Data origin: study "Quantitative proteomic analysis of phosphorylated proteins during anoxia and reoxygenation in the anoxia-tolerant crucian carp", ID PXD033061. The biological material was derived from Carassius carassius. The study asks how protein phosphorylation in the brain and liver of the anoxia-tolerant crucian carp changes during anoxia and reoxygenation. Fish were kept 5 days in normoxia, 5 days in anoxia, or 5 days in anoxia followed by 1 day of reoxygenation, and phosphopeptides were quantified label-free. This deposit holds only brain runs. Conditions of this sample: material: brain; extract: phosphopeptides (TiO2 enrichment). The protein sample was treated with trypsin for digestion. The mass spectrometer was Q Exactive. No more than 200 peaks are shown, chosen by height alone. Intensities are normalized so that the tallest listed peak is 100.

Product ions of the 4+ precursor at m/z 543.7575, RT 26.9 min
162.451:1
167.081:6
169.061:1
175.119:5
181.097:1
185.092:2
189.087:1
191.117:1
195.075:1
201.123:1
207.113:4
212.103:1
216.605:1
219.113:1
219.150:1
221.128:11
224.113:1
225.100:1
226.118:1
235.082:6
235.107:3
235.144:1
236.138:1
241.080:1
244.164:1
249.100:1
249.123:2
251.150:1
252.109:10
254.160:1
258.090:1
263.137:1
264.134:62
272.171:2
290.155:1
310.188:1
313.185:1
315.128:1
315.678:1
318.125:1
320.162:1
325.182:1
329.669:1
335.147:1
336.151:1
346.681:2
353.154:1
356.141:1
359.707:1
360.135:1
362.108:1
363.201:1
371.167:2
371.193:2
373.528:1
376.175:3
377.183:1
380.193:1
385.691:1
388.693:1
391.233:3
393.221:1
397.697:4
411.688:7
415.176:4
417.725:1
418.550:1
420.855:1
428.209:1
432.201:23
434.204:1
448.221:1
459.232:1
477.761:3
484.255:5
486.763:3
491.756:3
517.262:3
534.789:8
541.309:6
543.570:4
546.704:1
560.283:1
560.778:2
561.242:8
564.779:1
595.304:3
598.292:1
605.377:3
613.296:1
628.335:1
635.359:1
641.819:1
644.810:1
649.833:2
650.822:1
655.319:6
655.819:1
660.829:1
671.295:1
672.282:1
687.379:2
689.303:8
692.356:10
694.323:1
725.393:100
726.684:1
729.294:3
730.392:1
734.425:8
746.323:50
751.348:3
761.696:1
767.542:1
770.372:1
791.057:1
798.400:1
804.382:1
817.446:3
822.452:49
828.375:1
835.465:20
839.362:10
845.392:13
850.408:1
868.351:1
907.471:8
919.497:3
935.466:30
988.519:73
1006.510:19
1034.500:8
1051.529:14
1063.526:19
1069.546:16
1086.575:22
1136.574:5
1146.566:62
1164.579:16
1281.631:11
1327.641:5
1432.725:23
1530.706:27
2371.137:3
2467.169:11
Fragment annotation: {"175.119": "y1", "335.147": "y2", "432.201": "y3", "216.605": "y3++", "561.242": "y4", "689.303": "y5", "746.323": "y6", "845.392": "y7", "254.160": "b2", "290.155": "b5++", "694.323": "b6", "751.348": "b7", "376.175": "b7++", "411.688": "b8++", "935.466": "b9", "1006.510": "b10", "1063.526": "b11", "1164.579": "b12", "1327.641": "b13", "613.296": "b18+++", "318.125": "y2-NH3", "415.176": "y3-NH3", "671.295": "y5-H2O", "672.282": "y5-NH3", "729.294": "y6-NH3", "828.375": "y7-NH3", "804.382": "b8-H2O", "459.232": "b9-H2O++", "1146.566": "b12-H2O", "655.319": "b13-H2O++", "907.471": "a9", "1136.574": "a12", "313.185": "int GALA", "315.128": "int GQE", "320.162": "int YVG", "448.221": "int YVGQ", "336.151": "y2 isotope", "655.819": "b13-H2O++ isotope"}
Candidate: RPTHSDGALAGTYVGQEPC[Carbamidomethyl]R
Estimated confidence: 90%
Other candidates: n/a
Mods: carbamidomethylation on C19
Molecular formula: C90H142N30O31S
Theoretical neutral mass: 2171.0178 Da
Precursor mass error: -7.8 ppm
Matched intensity: 33%
Residues whose order the peaks leave open: R1-P2, T3-S5